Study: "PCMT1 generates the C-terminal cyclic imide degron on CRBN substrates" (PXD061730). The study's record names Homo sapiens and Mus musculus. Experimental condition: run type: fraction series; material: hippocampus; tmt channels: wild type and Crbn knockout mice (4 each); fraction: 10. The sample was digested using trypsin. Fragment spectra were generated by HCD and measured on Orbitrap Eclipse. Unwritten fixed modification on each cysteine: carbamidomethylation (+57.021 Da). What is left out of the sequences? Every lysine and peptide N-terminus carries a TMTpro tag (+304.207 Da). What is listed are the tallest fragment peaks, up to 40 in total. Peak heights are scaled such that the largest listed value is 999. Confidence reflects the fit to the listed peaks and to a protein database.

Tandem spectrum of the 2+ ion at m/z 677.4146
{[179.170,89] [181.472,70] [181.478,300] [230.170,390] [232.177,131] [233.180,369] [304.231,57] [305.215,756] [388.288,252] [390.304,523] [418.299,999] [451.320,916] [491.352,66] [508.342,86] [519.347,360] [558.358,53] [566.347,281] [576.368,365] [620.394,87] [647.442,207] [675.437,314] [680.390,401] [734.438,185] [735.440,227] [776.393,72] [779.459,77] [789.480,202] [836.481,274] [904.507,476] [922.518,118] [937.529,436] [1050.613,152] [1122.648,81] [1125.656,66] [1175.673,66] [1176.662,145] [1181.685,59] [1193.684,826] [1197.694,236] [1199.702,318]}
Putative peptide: LTTPADK
Probability correct: 0.99
Chemical formula: C48[13C]14H106N10[15N]4O18 | Intensity explained: 38% | Bonds covered: 5 of 6 | Precursor neutral mass: 1352.815 Da | Residues whose order the peaks leave open: P4-A5
Fragment annotation:
ion	m/z
y1	451.320
y2	566.347
y4	734.438
b1	418.299
b2	519.347
b3	620.394
a1	390.304
a2	491.352
intact tag	305.215